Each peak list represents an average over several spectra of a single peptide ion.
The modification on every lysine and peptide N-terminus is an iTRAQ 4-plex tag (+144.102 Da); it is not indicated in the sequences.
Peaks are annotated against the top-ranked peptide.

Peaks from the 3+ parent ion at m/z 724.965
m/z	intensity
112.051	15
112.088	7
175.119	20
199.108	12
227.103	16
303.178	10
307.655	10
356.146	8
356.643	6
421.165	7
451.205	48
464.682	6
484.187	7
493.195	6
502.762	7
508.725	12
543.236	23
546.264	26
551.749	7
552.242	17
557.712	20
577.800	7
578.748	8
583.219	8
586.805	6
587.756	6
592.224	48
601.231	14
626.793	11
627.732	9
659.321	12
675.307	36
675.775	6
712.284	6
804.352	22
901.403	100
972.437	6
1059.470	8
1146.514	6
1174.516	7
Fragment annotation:
imm R-NH3: 112.088
y1+: 175.119
int PE-CO: 199.108
int PE: 227.103
y3+: 303.178
b4-H3PO4++: 307.655
int PEE: 356.146
b4++: 356.643
b5++: 421.165
y9++: 451.205
b6++: 464.682
b7-H2O++: 484.187
b7++: 493.195
b8-H3PO4++: 508.725
y6+: 546.264
b9-H3PO4++: 552.242
b8++: 557.712
b10-H3PO4++: 587.756
b9-H2O++: 592.224
b9++: 601.231
y7+: 675.307
b4+: 712.284
y8+: 804.352
y9+: 901.403
y10+: 972.437
y11+: 1059.470
b10-H3PO4+: 1174.516
Ranking:
1. RES(ph)DESGESAPEEGGEGAR (prob. 0.99)
Molecular formula: C78[13C]3H130N26[15N]O41P
Theoretical neutral mass: 2171.8726 Da
Share of listed intensity explained: 80%
Taxon: Mus musculus
Order not fixed by the main ion series: R1-D4, G14-E16, G17-A18

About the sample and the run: Sample organism: Mus musculus. Ions fragmented via HCD.